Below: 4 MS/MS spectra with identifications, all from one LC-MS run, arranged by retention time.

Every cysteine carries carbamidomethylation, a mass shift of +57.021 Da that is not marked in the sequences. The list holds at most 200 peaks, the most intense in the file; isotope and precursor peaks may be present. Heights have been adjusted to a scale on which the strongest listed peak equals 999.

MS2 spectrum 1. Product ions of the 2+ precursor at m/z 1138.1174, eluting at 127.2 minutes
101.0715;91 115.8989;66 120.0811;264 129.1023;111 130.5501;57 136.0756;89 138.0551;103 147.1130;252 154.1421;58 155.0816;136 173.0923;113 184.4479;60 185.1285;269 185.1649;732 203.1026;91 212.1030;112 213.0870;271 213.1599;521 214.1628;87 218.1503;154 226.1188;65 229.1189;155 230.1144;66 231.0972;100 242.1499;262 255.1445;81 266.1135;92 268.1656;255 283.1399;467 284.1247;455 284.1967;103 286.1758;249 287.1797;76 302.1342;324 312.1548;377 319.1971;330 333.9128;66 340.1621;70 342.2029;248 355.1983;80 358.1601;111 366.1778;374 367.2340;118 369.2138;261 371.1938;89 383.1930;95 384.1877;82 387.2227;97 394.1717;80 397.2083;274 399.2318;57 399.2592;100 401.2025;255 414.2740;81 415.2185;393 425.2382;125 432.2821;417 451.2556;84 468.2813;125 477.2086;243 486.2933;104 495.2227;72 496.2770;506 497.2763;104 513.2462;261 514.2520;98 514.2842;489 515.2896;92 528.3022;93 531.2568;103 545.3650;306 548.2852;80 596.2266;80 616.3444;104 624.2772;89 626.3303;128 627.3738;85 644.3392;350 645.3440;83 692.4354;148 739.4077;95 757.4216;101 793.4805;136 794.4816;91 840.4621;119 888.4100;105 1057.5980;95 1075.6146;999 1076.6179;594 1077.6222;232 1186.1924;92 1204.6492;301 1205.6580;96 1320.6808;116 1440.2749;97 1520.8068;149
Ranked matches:
#1 LVETAIQSLDEPGGATFLLTAK with an M+1 precursor [very likely, 90%]
Matched peaks: 101.0715 imm. Q, 120.0811 imm. F, 129.1023 y1-H2O, 147.1130 y1, 185.1649 a2, 212.1030 int PGG, 213.1599 b2, 214.1628 b2 M+1, 218.1503 y2, 230.1144 int GAT, 266.1135 int EPG-H2O, 268.1656 int TAI-H2O, 283.1399 int PGGA, 284.1247 int EPG, 286.1758 int TAI, 287.1797 int TAI M+1, 302.1342 int ETA, 319.1971 y3, 342.2029 b3, 358.1601 int LDE, 384.1877 int PGGAT, 399.2592 int LLTA, 401.2025 int VETA, 414.2740 y4-H2O, 415.2185 int ETAI, 425.2382 b4-H2O, 432.2821 y4, 486.2933 a5, 496.2770 b5-H2O, 497.2763 b5-H2O M+1, 514.2842 b5, 515.2896 b5 M+1, 531.2568 int PGGATF, 545.3650 y5, 627.3738 b6, 692.4354 y6, 793.4805 y7, 794.4816 y7 M+1, 1057.5980 y11-H2O, 1075.6146 y11, 1076.6179 y11 M+1, 1077.6222 y11 M+2, 1204.6492 y12, 1205.6580 y12 M+1

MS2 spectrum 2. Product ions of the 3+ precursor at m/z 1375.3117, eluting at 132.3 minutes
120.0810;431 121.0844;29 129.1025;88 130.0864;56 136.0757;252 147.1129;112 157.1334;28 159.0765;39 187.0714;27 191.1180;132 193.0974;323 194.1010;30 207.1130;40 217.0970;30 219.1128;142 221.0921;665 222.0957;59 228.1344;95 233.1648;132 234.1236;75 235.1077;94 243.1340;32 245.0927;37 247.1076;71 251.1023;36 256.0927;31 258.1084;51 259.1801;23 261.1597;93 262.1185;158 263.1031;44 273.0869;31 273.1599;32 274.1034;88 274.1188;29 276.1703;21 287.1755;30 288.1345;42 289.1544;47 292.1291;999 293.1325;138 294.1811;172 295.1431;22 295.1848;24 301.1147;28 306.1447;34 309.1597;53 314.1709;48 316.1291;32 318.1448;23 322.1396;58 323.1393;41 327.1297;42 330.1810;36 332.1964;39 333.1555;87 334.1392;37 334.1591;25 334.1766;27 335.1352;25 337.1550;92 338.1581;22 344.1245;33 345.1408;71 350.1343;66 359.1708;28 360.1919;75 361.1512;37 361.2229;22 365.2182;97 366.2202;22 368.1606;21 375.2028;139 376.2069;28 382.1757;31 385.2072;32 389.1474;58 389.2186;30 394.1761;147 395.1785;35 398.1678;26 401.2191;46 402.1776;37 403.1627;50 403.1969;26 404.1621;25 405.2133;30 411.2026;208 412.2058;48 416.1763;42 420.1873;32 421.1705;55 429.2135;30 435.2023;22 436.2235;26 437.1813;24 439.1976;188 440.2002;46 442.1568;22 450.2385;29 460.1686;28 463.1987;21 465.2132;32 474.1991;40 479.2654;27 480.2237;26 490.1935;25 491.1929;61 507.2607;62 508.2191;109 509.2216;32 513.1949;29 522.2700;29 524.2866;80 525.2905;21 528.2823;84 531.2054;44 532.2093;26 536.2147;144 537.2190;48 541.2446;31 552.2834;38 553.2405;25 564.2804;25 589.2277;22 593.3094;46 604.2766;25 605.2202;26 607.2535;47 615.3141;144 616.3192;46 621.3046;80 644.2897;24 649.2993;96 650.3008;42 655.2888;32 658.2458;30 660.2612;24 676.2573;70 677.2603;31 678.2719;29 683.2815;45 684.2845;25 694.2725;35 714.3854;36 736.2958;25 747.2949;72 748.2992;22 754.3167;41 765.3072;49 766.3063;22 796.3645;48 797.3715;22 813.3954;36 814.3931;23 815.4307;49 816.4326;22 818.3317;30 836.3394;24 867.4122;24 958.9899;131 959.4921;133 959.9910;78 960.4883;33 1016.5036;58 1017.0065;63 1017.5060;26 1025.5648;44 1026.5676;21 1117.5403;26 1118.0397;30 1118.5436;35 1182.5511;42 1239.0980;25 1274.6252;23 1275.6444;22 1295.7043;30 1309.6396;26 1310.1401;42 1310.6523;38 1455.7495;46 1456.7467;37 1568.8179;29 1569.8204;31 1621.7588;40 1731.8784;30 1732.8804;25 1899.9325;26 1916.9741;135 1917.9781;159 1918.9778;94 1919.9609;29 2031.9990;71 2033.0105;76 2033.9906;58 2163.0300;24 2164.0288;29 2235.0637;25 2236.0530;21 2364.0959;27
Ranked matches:
#1 GYAFINFASFDASDAAIEAMN[+0.9840]GQYLCNRPITVSYAFK [very likely, 90%]
Matched peaks: 120.0810 imm. F, 121.0844 imm. F M+1, 129.1025 y1-H2O, 130.0864 y1-NH3, 136.0757 imm. Y, 147.1129 y1, 159.0765 int AS, 187.0714 int DA, 191.1180 int AF-CO, 193.0974 a2, 194.1010 a2 M+1, 207.1130 int YA-CO, 219.1128 int AF, 221.0921 b2, 222.0957 b2 M+1, 228.1344 int IN, 233.1648 int FI-CO, 234.1236 int NF-CO, 235.1077 int YA, 243.1340 int IE, 251.1023 int SY, 256.0927 int DAS-H2O, 258.1084 int DAA, 261.1597 int FI, 262.1185 int NF, 263.1031 int FD, 274.1034 int DAS, 274.1188 b3-H2O, 276.1703 y2-H2O, 288.1345 int FAS-H2O, 292.1291 b3, 293.1325 b3 M+1, 294.1811 y2, 295.1848 y2 M+1, 301.1147 int N[+0.9840]GQ, 306.1447 int FAS, 314.1709 int AIE, 322.1396 int SYA, 332.1964 int AFI, 333.1555 int NFA, 334.1392 int FDA, 334.1591 int NFA M+1, 345.1408 int ASDA, 350.1343 int SFD, 365.2182 y3, 366.2202 y3 M+1, 375.2028 int FIN, 376.2069 int FIN M+1, 382.1757 int YAF, 385.2072 int AAIE, 405.2133 int QYL, 411.2026 a4, 412.2058 a4 M+1, 420.1873 int NFAS, 421.1705 int ASFD, 439.1976 b4, 440.2002 b4 M+1, 522.2700 int FINF, 524.2866 a5, 525.2905 a5 M+1, 528.2823 y4, 552.2834 b5, 615.3141 y5, 616.3192 y5 M+1, 649.2993 b6-NH3, 650.3008 b6-NH3 M+1, 714.3854 y6, 796.3645 b7-NH3, 797.3715 b7-NH3 M+1, 813.3954 b7, 814.3931 b7 M+1, 815.4307 y7, 816.4326 y7 M+1, 867.4122 b8-NH3, 958.9899 y16++, 959.4921 y16++ M+1, 959.9910 y16++ M+2, 960.4883 y16++ M+3, 1016.5036 y17++, 1017.0065 y17++ M+1, 1017.5060 y17++ M+2, 1025.5648 y9, 1026.5676 y9 M+1, 1117.5403 y19++, 1118.0397 y19++ M+1, 1118.5436 y19++ M+2, 1295.7043 y11, 1309.6396 y23++, 1310.1401 y23++ M+1, 1310.6523 y23++ M+2, 1455.7495 y12, 1456.7467 y12 M+1, 1568.8179 y13, 1569.8204 y13 M+1, 1731.8784 y14, 1732.8804 y14 M+1, 1899.9325 y16-NH3, 1916.9741 y16, 1917.9781 y16 M+1, 1918.9778 y16 M+2, 2031.9990 y17, 2033.0105 y17 M+1, 2163.0300 y18, 2164.0288 y18 M+1

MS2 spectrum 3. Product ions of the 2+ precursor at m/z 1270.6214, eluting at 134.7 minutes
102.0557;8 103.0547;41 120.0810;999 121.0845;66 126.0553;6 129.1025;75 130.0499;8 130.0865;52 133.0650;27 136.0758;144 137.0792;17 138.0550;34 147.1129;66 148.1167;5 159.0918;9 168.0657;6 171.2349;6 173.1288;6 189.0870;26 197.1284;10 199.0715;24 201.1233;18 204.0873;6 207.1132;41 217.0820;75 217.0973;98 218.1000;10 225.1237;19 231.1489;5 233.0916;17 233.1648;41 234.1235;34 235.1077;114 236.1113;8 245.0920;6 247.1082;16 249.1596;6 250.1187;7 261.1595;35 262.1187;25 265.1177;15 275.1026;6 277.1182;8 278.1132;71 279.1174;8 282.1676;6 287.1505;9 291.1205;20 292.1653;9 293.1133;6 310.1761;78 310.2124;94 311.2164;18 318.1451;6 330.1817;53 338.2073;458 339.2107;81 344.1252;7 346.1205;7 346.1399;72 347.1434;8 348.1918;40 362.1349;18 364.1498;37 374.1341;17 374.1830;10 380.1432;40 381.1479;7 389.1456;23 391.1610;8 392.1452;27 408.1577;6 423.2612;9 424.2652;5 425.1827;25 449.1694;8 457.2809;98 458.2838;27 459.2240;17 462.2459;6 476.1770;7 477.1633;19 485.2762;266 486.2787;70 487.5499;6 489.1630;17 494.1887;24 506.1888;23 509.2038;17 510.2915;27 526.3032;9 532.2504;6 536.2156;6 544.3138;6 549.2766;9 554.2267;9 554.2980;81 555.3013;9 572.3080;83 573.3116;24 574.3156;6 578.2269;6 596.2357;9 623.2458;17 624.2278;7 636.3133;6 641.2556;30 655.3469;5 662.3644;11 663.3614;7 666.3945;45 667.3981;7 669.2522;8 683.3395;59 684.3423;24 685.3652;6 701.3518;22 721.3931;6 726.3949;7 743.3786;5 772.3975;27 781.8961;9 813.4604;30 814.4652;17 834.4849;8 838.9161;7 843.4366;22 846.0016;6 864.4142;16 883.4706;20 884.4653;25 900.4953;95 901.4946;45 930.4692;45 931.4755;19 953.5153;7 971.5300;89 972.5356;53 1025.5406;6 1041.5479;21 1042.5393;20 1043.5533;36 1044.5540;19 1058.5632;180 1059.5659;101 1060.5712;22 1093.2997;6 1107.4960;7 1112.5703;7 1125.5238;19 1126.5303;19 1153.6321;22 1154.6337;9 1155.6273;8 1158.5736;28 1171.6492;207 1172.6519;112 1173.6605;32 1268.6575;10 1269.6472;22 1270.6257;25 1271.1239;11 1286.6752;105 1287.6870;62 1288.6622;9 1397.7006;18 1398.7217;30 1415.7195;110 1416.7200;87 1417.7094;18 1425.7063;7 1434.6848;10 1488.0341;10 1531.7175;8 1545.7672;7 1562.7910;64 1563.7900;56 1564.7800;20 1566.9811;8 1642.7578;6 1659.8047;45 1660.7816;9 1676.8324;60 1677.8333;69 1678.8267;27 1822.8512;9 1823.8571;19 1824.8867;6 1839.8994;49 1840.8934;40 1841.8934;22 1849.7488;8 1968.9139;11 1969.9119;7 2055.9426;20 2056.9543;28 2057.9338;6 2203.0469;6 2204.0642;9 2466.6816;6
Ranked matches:
#1 [-17.0265]-QLLFSEYNFEDLSASFRSLYK [near certain, 99%]
Matched peaks: 102.0557 imm. E, 120.0810 imm. F, 121.0845 imm. F M+1, 129.1025 y1-H2O, 130.0865 y1-NH3, 136.0758 imm. Y, 137.0792 imm. Y M+1, 147.1129 y1, 148.1167 y1 M+1, 173.1288 int LS-CO, 189.0870 int SE-CO, 197.1284 a2, 199.0715 int SE-H2O, 201.1233 int LS, 207.1132 b2-H2O, 217.0820 int SE, 217.0973 int FS-H2O, 218.1000 int FS-H2O M+1, 225.1237 b2, 233.1648 int LF-CO, 234.1235 int NF-CO, 235.1077 int FS, 236.1113 int FS M+1, 250.1187 int YN-CO, 261.1595 int LF, 262.1187 int NF, 265.1177 int EY-CO, 275.1026 int EY-H2O, 277.1182 int FE, 278.1132 int YN, 279.1174 int YN M+1, 292.1653 y2-H2O, 293.1133 int EY, 310.1761 y2, 310.2124 a3, 311.2164 a3 M+1, 330.1817 int LFS-H2O, 338.2073 b3, 339.2107 b3 M+1, 346.1399 int FSE-H2O, 347.1434 int FSE-H2O M+1, 348.1918 int LFS, 362.1349 int SEY-H2O, 364.1498 int FSE, 374.1341 int FED-H2O, 380.1432 int SEY, 381.1479 int SEY M+1, 391.1610 int NFE, 392.1452 int FED, 423.2612 y3, 425.1827 int YNF, 457.2809 a4, 458.2838 a4 M+1, 462.2459 int ASFR, 485.2762 b4, 486.2787 b4 M+1, 494.1887 int SEYN, 506.1888 int NFED, 510.2915 y4, 544.3138 a5, 554.2267 int EYNF, 554.2980 b5-H2O, 555.3013 b5-H2O M+1, 572.3080 b5, 573.3116 b5 M+1, 574.3156 b5 M+2, 666.3945 y5, 667.3981 y5 M+1, 683.3395 b6-H2O, 684.3423 b6-H2O M+1, 701.3518 b6, 781.8961 y13++, 813.4604 y6, 814.4652 y6 M+1, 838.9161 y14++, 864.4142 b7, 883.4706 y7-NH3, 900.4953 y7, 901.4946 y7 M+1, 953.5153 y8-H2O, 971.5300 y8, 972.5356 y8 M+1, 1058.5632 y9, 1059.5659 y9 M+1, 1060.5712 y9 M+2, 1125.5238 b9, 1126.5303 b9 M+1, 1153.6321 y10-H2O, 1154.6337 y10-H2O M+1, 1155.6273 y10-H2O M+2, 1158.5736 y19++, 1171.6492 y10, 1172.6519 y10 M+1, 1173.6605 y10 M+2, 1268.6575 y11-H2O, 1270.6257 precursor++, 1271.1239 precursor++ M+1, 1286.6752 y11, 1287.6870 y11 M+1, 1397.7006 y12-H2O, 1415.7195 y12, 1416.7200 y12 M+1, 1545.7672 y13-NH3, 1562.7910 y13, 1563.7900 y13 M+1, 1564.7800 y13 M+2, 1659.8047 y14-NH3, 1676.8324 y14, 1677.8333 y14 M+1, 1678.8267 y14 M+2, 1822.8512 y15-NH3, 1823.8571 y15-NH3 M+1, 1839.8994 y15, 1840.8934 y15 M+1, 1841.8934 y15 M+2, 2203.0469 y18, 2204.0642 y18 M+1

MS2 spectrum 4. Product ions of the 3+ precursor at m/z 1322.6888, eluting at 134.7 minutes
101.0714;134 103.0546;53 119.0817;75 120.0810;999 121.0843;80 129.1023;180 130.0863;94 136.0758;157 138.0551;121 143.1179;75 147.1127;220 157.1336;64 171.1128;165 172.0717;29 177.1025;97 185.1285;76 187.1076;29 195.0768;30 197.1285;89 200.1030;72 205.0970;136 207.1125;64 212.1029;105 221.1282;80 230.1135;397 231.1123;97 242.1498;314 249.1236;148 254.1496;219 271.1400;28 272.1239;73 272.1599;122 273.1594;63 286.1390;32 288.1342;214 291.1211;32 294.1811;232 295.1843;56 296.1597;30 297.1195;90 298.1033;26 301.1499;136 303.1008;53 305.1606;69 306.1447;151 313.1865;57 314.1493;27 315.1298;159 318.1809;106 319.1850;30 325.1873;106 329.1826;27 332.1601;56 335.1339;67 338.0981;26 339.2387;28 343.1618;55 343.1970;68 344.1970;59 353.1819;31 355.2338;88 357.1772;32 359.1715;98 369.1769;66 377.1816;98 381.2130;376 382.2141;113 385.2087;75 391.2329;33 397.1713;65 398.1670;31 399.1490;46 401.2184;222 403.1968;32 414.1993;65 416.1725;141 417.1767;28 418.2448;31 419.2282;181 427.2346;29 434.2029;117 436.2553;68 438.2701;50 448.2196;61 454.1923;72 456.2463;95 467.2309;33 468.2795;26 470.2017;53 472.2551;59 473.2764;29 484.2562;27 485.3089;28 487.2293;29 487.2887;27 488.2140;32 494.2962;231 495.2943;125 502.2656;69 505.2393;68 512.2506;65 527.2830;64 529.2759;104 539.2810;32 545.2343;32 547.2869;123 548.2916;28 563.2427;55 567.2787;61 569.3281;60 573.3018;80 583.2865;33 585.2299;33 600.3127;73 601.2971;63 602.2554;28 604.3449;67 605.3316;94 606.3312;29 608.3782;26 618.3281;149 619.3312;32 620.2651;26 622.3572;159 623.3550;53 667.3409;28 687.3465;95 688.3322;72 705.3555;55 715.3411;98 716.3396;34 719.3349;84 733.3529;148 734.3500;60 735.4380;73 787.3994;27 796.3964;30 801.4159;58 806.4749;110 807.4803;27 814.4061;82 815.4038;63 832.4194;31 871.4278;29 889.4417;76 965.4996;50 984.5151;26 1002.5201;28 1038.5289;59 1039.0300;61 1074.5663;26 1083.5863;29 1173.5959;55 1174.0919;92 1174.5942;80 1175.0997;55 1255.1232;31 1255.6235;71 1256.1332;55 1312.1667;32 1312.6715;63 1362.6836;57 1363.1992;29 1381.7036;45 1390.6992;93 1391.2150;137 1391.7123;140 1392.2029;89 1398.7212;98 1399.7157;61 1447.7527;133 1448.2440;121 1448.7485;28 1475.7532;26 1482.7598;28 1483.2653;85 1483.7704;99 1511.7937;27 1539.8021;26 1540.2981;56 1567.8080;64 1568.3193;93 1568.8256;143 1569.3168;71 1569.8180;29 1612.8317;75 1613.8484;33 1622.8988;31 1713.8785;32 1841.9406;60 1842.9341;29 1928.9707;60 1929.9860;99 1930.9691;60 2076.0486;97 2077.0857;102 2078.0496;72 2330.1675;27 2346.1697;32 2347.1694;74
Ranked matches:
#1 LGFTQADVGLALGTLYGNVFSQTTICRFEALQLSFK [near certain, 99%]
Matched peaks: 101.0714 imm. Q, 120.0810 imm. F, 121.0843 imm. F M+1, 129.1023 y1-H2O, 130.0863 y1-NH3, 136.0758 imm. Y, 143.1179 a2, 147.1127 y1, 157.1336 int LA-CO, 171.1128 b2, 172.0717 int GN, 177.1025 int GF-CO, 185.1285 int LA, 200.1030 int QA, 205.0970 int GF, 212.1029 int TQ-H2O, 221.1282 int FT-CO, 230.1135 int TQ, 231.1123 int FT-H2O, 242.1498 int LQ, 249.1236 int FT, 254.1496 int LGT-H2O, 271.1400 int GNV, 272.1239 int DVG, 272.1599 int LGT, 286.1390 int ADV, 288.1342 int GFT-H2O, 294.1811 y2, 295.1843 y2 M+1, 301.1499 int TQA, 306.1447 int GFT, 313.1865 int ALQ, 315.1298 int QAD, 318.1809 b3, 319.1850 b3 M+1, 329.1826 int QLS, 335.1339 int YGN, 343.1618 int ADVG, 343.1970 int ALGT, 355.2338 int LQL, 359.1715 int FTQ-H2O, 377.1816 int FTQ, 381.2130 y3, 382.2141 y3 M+1, 385.2087 int DVGL, 391.2329 a4, 401.2184 b4-H2O, 414.1993 int QADV, 419.2282 b4, 434.2029 int GFTQ, 448.2196 int FTQA, 494.2962 y4, 529.2759 b5-H2O, 547.2869 b5, 548.2916 b5 M+1, 600.3127 b6-H2O, 601.2971 b6-NH3, 604.3449 y5-H2O, 605.3316 y5-NH3, 606.3312 y5-NH3 M+1, 618.3281 b6, 619.3312 b6 M+1, 622.3572 y5, 623.3550 y5 M+1, 705.3555 a7, 715.3411 b7-H2O, 716.3396 b7-H2O M+1, 733.3529 b7, 734.3500 b7 M+1, 735.4380 y6, 806.4749 y7, 807.4803 y7 M+1, 814.4061 b8-H2O, 815.4038 b8-H2O M+1, 832.4194 b8, 871.4278 b9-H2O, 889.4417 b9, 984.5151 b10-H2O, 1002.5201 b10, 1038.5289 y17++, 1039.0300 y17++ M+1, 1173.5959 y20++, 1174.0919 y20++ M+1, 1174.5942 y20++ M+2, 1175.0997 y20++ M+3, 1255.1232 y21++, 1255.6235 y21++ M+1, 1256.1332 y21++ M+2, 1381.7036 y11-NH3, 1390.6992 y24++, 1398.7212 y11, 1399.7157 y11 M+1, 1482.7598 y26++, 1483.2653 y26++ M+1, 1483.7704 y26++ M+2, 1511.7937 y12, 1567.8080 y28++, 1568.3193 y28++ M+1, 1568.8256 y28++ M+2, 1569.3168 y28++ M+3, 1612.8317 y13, 1613.8484 y13 M+1, 1713.8785 y14, 1841.9406 y15, 1842.9341 y15 M+1, 1928.9707 y16, 1929.9860 y16 M+1, 2076.0486 y17, 2346.1697 y20, 2347.1694 y20 M+1

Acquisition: Sample: Homo sapiens. The sample: material: cells; method: Q Exactive LC-MS/MS. Fragmentation technique: HCD.